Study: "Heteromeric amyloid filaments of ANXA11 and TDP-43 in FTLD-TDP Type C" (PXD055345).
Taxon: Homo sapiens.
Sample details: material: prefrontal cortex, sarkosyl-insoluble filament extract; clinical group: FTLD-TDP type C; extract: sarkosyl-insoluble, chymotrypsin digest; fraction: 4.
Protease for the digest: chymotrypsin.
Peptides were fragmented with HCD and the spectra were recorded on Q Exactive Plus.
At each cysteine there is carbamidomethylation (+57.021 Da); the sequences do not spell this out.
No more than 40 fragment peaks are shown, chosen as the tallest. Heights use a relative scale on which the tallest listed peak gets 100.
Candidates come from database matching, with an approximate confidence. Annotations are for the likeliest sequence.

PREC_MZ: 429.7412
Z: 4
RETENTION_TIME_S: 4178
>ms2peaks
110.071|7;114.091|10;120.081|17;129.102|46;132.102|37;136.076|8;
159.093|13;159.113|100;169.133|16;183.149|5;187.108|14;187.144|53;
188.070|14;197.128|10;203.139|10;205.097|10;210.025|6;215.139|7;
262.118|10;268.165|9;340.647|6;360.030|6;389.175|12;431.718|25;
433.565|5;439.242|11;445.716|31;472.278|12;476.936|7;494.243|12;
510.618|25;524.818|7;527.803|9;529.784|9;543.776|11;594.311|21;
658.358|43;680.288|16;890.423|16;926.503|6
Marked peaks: 205.10 = y1, 262.12 = y2, 472.28 = y9^2, 529.78 = y10^2, 594.31 = y11^2, 658.36 = y12^2, 439.24 = y12^3, 476.94 = y13^3, 510.62 = y14^3, 187.11 = b2, 159.11 = a2, 187.14 = int. TL-CO, 197.13 = int. TL-H2O, 215.14 = int. TL, 159.09 = imm W
Interpretation: SVTLKEDGVRGLAKGW
ID confidence: almost certain, 99%
Other contenders: none close
Modified residues: none
Formula: C76H126N22O23
Bond coverage: 8 of 15
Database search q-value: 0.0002
Source protein: Solute carrier family 25 member 3 (SLC25A3, Q00325)
Protein positions: 108-123
Neutral mass: 1714.936 Da